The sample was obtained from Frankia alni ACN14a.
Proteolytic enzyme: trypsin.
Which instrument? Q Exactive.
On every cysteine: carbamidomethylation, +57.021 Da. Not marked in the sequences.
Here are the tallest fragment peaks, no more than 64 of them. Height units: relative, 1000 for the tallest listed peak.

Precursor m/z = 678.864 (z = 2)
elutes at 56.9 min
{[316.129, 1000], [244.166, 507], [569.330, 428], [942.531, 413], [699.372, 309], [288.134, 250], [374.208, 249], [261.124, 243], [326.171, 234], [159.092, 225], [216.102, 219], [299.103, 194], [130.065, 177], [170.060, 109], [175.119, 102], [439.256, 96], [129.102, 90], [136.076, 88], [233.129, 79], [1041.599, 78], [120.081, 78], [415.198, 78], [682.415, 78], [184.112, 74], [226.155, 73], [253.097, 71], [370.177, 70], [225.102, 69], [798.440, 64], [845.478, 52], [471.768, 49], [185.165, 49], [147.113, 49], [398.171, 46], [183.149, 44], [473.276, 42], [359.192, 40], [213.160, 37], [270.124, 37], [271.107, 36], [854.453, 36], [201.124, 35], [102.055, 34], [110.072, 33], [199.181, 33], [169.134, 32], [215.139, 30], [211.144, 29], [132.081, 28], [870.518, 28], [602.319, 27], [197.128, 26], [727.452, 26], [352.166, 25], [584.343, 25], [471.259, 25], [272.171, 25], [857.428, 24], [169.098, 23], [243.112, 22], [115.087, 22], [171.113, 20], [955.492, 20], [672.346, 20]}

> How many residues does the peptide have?
Number of residues: 11.

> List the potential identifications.
WEVPYLPIDPK
Est. probability: 99%
Next best: nothing close

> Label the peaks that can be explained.
102.06 [imm(E)], 129.10 [y1-H2O], 136.08 [imm(Y)], 147.11 [y1], 159.09 [imm(W)], 169.13 [int(VP-CO)], 183.15 [int(LP-CO)], 197.13 [int(VP)], 211.14 [int(LP)], 226.16 [y2-H2O], 233.13 [int(PY-CO)], 244.17 [y2], 261.12 [int(PY)], 288.13 [a2], 316.13 [b2], 326.17 [int(EVP)], 359.19 [y3], 374.21 [int(PYL)], 415.20 [b3], 439.26 [int(LPID)], 471.26 [int(PYLP)], 471.77 [y8^2], 473.28 [int(VPYL)], 569.33 [y5], 584.34 [int(PYLPI)], 682.42 [y6], 699.37 [int(PYLPID)], 845.48 [y7], 942.53 [y8], 1041.60 [y9]

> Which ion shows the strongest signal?
That's b2 at m/z 316.129, in other words the first 2 residues (WE), charge 1+.

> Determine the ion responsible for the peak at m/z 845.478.
Ion y7 is the peak at m/z 845.478: the last 7 residues (YLPIDPK), charge 1+.

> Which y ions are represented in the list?
y1, y2, y3, y5, y6, y7, y8 and y9.

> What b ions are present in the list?
b2 and b3.